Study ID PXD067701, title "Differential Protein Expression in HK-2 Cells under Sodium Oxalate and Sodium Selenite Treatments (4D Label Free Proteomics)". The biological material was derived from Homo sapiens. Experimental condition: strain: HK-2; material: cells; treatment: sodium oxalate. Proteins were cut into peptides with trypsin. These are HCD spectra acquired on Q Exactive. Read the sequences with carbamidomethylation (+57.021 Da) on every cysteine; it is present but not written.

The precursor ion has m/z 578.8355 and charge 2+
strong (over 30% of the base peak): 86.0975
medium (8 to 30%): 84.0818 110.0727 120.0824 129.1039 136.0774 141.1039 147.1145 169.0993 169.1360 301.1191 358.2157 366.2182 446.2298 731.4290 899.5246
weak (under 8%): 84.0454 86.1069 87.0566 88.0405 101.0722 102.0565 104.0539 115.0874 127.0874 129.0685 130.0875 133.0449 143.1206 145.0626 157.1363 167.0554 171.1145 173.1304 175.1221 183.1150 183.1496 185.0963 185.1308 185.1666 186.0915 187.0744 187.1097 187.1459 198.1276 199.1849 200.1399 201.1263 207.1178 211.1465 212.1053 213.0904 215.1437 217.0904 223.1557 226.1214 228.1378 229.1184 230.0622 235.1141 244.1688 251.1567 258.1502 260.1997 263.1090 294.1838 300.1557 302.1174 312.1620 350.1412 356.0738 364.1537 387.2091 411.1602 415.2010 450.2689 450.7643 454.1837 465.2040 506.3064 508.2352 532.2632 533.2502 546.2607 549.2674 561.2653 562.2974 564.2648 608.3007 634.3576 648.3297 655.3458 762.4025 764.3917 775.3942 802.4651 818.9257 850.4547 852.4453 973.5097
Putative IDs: {"SGLPAPQFAIR": "99%"}
Modified residues: none | Formula: C53H85N15O14 | Calculated mass: 1155.6400 Da | Mass error: +14.2 ppm | Share of listed intensity explained: 40% | Organism: Homo sapiens | Peptide ends: one end was not made by the enzyme
Explained peaks:
84.0454 imm. Q-NH3
86.0975 imm. L/I
101.0722 imm. Q
120.0824 imm. F
145.0626 b2
175.1221 y1
258.1502 b3
366.2182 y6 2+
450.2689 y8 2+
506.3064 y4
731.4290 y6
802.4651 y7
852.4453 b9-NH3
899.5246 y8